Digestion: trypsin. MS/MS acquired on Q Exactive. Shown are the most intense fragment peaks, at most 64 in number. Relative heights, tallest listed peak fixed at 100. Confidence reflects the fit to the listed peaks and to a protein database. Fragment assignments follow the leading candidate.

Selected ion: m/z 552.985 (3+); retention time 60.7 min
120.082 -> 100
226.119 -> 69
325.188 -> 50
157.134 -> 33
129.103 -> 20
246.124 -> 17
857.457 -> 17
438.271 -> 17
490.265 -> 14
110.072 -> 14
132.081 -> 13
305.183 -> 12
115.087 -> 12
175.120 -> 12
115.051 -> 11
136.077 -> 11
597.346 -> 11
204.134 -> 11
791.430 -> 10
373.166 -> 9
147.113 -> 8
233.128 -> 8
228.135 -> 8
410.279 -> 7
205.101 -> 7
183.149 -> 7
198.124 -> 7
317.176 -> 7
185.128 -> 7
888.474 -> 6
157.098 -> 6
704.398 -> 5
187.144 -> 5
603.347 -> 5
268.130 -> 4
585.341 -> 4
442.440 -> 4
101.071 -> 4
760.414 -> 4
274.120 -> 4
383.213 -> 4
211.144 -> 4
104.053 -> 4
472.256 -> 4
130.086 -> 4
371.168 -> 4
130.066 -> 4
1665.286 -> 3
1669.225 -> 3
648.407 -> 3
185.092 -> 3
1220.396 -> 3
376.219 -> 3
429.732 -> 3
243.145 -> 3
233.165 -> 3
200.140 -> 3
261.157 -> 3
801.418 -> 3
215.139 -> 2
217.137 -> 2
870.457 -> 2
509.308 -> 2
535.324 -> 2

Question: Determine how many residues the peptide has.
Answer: It contains 16 residues.

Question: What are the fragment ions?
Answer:
- 147.113: y1 +K
- 204.134: y2 +G
- 305.183: y3 +T
- 376.219: y4 +A
- 490.265: y5 +N
- 603.347: y6 +I
- 704.398: y7 +T
- 791.430: y8 +S
- 888.474: y9 +P
- 185.128: b2 +AL
- 509.308: b5 +PQV
- 129.103: y1-H2O
- 130.086: y1-NH3
- 472.256: y5-H2O
- 585.341: y6-H2O
- 157.134: a2
- 325.188: internal-PQV
- 438.271: internal-LPQV
- 101.071: Imm-Q
- 120.082: Imm-F

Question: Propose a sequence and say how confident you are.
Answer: ALPQVIFPSTINATGK
How sure: 99%

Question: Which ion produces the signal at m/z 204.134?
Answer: m/z 204.134, ion y2, the last 2 residues (GK), charge 1+.

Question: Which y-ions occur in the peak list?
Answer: y1, y2, y3, y4, y5, y6, y7, y8 and y9.

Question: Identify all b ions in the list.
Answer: b2 and b5.